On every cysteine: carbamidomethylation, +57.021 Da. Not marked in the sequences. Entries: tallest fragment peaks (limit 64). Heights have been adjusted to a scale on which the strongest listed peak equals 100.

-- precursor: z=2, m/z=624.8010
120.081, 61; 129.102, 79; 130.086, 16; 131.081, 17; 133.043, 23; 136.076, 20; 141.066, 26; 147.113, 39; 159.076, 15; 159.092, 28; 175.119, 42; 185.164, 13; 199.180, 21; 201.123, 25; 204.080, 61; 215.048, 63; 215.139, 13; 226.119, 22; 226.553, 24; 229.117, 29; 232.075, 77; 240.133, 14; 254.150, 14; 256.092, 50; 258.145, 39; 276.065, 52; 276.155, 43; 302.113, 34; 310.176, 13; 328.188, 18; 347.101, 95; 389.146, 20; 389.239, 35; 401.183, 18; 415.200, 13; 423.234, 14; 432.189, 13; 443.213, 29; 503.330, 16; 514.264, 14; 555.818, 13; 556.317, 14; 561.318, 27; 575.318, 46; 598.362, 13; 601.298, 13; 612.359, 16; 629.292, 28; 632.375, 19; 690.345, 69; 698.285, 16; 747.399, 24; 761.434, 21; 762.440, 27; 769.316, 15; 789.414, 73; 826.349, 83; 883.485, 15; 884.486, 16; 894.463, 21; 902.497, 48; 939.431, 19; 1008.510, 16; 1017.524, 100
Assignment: ACDLVDWIEK (prob. 99%)
Calculated mass: 1247.5856 Da
Bond coverage: 8 of 9
Protein's organism: Fervidobacterium pennivorans
Stretches of unproven order: A1-C2
Marked peaks: 129.102 y1-H2O, 130.086 y1-NH3, 133.043 immonium C(cam), 147.113 y1, 159.092 immonium W, 204.080 a2, 232.075 b2, 258.145 y2-H2O, 276.155 y2, 328.188 internal DLV, 347.101 b3, 389.146 internal CDL, 389.239 y3, 401.183 internal VDW, 415.200 internal DWI, 443.213 internal DLVD, 514.264 internal LVDW, 575.318 y4, 690.345 y5, 789.414 y6, 884.486 y7-H2O, 902.497 y7, 1017.524 y8

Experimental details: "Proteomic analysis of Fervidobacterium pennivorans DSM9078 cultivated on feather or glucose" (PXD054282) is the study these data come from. The biological material was derived from Fervidobacterium pennivorans DSM 9078. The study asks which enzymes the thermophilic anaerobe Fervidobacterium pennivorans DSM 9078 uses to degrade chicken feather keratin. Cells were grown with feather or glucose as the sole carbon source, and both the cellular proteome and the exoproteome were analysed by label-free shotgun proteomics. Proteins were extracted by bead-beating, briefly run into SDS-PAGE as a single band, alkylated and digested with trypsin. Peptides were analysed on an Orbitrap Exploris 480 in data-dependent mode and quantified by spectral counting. Recorded for this sample: strain: DSM 9078; genome: CP003260. The enzyme used for digestion was trypsin. Acquisition was done on Orbitrap Exploris 480.